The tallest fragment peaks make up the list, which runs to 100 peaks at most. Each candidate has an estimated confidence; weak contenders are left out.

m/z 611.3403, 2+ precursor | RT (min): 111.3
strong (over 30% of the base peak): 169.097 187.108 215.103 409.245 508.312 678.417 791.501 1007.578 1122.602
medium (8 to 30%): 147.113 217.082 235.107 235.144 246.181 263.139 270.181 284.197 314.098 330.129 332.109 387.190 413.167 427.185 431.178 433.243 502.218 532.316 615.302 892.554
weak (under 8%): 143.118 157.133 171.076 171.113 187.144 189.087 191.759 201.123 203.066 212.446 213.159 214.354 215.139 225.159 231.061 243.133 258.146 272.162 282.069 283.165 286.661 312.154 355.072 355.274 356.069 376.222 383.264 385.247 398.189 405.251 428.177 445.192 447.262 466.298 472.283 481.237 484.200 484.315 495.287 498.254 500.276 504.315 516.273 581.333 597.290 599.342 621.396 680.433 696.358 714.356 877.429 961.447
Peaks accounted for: 147.113 (y1 +K) | 246.181 (y2 +V) | 409.245 (y3 +Y) | 508.312 (y4 +V) | 621.396 (y5 +L) | 678.417 (y6 +G) | 791.501 (y7 +L) | 892.554 (y8 +T) | 1007.578 (y9 +D) | 1122.602 (y10 +D) | 215.103 (b2 +VD) | 330.129 (b3 +D) | 431.178 (b4 +T) | 495.287 (y9-H2O++) | 413.167 (b4-H2O) | 696.358 (b7-H2O) | 187.108 (a2) | 143.118 (internal LG-CO) | 171.113 (internal LG) | 187.144 (internal TL-CO) | 189.087 (internal DT-CO) | 203.066 (internal DD-CO) | 213.159 (internal LV) | 215.139 (internal TL) | 217.082 (internal DT) | 231.061 (internal DD) | 235.144 (internal VY-CO) | 263.139 (internal VY) | 270.181 (internal GLV) | 272.162 (internal TLG) | 284.197 (internal LGL) | 314.098 (internal DDT-H2O) | 332.109 (internal DDT) | 376.222 (internal LVY) | 383.264 (internal LGLV) | 385.247 (internal TLGL) | 387.190 (internal DTLG) | 433.243 (internal GLVY) | 445.192 (internal DDTL)
Interpretation: VDDTLGLVYVK
Conf.: 99%
Mods: none | Chemical formula: C56H92N12O18 | Calculated mass: 1220.6653 Da | Intensity explained: 79% | Backbone bonds with an ion: 10 of 10 | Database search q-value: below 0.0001 | Protein match: Penicillin-binding protein 1A (mrcA, Q6MRC8) | Protein positions: 396-406 | Organism: Bdellovibrio bacteriovorus | Residues the ladder does not order: none

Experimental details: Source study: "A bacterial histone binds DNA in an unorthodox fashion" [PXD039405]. Experimental condition: organism: Bdellovibrio bacteriovorus; material: cells; extract: whole cell extract; method: Q Exactive, HCD, 120 min gradient. The digest was prepared with trypsin. Fragmentation | HCD.